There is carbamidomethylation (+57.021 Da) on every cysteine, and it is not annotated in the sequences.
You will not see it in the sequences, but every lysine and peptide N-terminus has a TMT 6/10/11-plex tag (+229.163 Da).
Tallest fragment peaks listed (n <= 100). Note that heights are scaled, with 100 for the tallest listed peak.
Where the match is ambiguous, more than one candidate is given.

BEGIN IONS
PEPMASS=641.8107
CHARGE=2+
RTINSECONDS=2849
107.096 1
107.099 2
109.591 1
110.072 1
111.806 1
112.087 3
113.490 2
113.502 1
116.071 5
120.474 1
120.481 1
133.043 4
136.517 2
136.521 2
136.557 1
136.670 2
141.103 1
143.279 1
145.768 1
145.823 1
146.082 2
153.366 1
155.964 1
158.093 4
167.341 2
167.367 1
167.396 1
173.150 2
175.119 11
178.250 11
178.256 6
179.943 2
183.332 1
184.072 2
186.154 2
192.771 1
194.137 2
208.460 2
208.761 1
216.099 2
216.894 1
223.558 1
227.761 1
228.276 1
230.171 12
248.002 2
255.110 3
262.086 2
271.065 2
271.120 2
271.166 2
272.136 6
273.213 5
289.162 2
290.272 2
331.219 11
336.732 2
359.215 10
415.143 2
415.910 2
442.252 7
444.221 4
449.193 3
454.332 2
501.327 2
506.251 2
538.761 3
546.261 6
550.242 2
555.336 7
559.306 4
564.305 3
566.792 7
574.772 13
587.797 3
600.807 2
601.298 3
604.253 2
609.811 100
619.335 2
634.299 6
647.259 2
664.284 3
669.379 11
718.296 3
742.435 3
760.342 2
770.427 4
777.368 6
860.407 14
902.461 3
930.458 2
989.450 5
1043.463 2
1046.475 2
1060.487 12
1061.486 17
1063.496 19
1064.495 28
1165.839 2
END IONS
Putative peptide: EM[+15.9949]LNTCNR - fairly confident
Mods: oxidation on M2; Matched intensity: 48%; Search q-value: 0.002; Species: Desulfitobacterium hafniense; Observed mass: 1281.607 Da; Order not fixed by the main ion series: none
Peak identities:
- y(1), 175.119
- y(2), 289.162
- y(3), 449.193
- y(4), 550.242
- y(5), 664.284
- y(6), 777.368
- b(1), 359.215
- b(2), 506.251
- b(3), 619.335
- y(1)-NH3, 158.093
- y(2)-NH3, 272.136
- y(5)-NH3, 647.259
- y(6)-NH3, 760.342
- y(7)-CH4SO, 860.407
- b(2)-CH4SO, 442.252
- b(3)-CH4SO, 555.336
- b(4)-CH4SO, 669.379
- b(5)-CH4SO, 770.427
- b(6)-CH4SO, 930.458
- a(1), 331.219
- p-CH4SO²⁺, 609.811
- imm R-NH3, 112.087
- imm C(cam), 133.043
- intact tag, 230.171

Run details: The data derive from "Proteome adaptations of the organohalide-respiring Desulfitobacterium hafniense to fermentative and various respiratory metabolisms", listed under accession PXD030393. The sample was prepared from Desulfitobacterium hafniense DCB-2. The sample: strain: DCB-2; material: cells; extract: OFF-Gel peptide fraction; fraction: 06. Digestion was done with trypsin. Instrument = Orbitrap Fusion Lumos; fragmentation = HCD.